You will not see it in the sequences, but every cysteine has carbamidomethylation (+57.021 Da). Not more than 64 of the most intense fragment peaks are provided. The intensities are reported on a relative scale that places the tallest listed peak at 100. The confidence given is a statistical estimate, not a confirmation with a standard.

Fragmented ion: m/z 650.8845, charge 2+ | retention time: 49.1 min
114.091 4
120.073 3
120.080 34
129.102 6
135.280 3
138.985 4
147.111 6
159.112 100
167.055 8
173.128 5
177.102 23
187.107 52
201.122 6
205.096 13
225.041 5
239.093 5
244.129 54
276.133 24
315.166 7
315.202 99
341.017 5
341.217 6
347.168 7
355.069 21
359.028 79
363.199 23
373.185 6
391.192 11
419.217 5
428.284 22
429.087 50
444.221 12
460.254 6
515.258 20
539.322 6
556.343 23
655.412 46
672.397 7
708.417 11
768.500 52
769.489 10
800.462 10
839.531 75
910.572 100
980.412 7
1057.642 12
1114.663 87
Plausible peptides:
1. SVGFAALVQLPAK (0.99)
Chemical formula: C61H101N15O16
Theoretical neutral mass: 1299.7551 Da
Precursor mass error: -0.5 ppm
Explained intensity: 78%
Backbone bonds with an ion: 10 of 12
Protein match: Phospholipase A and acyltransferase 5 (PLAAT5, Q96KN8)
Position in protein: 62-74
Organism: Homo sapiens
Residues whose order the peaks leave open: S1-V2, P11-A12
Annotation: 120.080 = imm. F, 129.102 = y1-H2O, 147.111 = y1, 159.112 = a2, 177.102 = internal GF-CO, 187.107 = b2, 201.122 = y2-NH3, 205.096 = internal GF, 244.129 = b3, 276.133 = internal GFA, 315.202 = y3, 341.217 = internal LVQ, 347.168 = internal GFAA, 363.199 = a4, 373.185 = b4-H2O, 391.192 = b4, 428.284 = y4, 444.221 = b5-H2O, 515.258 = b6-H2O, 539.322 = y5-NH3, 556.343 = y5, 655.412 = y6, 768.500 = y7, 839.531 = y8, 910.572 = y9, 1057.642 = y10, 1114.663 = y11

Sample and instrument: The sample analysed here came from Homo sapiens. Ion dissociation was performed by HCD.